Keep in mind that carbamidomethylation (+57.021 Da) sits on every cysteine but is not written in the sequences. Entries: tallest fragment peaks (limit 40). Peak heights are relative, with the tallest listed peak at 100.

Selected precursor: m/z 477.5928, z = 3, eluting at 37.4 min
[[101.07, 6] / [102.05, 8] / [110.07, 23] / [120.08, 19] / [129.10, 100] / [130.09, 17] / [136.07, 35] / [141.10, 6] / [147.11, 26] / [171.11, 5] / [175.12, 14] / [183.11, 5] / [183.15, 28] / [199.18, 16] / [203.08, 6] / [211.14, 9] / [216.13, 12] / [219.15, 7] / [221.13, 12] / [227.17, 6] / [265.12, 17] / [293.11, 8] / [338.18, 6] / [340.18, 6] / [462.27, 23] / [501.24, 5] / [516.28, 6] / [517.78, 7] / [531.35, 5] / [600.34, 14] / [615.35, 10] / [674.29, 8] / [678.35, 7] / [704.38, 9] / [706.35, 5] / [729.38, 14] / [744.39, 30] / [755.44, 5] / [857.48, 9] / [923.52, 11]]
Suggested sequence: SKYEPASHTLAVK
ID confidence: secure, 99%
Competing matches: none close
Molecular formula: C64H103N17O20; Mass error: +0.0 ppm; Explained intensity: 49%; Bond coverage: 6 of 12; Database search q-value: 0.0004; Protein match: Protein disulfide-isomerase A4 (PDIA4, A0A671WKI0); Protein positions: 360-372
Fragment annotation:
102.05 immonium E
110.07 immonium H
129.10 y1-H2O
130.09 y1-NH3
136.07 immonium Y
147.11 y1
216.13 b2
462.27 y9^2
501.24 b9^2
517.78 y10-H2O^2
531.35 y5
755.44 y7
923.52 y9

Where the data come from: Derived from Sparus aurata. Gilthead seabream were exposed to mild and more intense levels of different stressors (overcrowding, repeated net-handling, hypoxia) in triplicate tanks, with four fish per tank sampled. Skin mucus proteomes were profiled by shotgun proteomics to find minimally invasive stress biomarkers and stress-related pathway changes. Sample details: material: skin mucus; treatment: repeated net-handling. Digestion of the proteins employed trypsin. Instrument of acquisition: Q Exactive.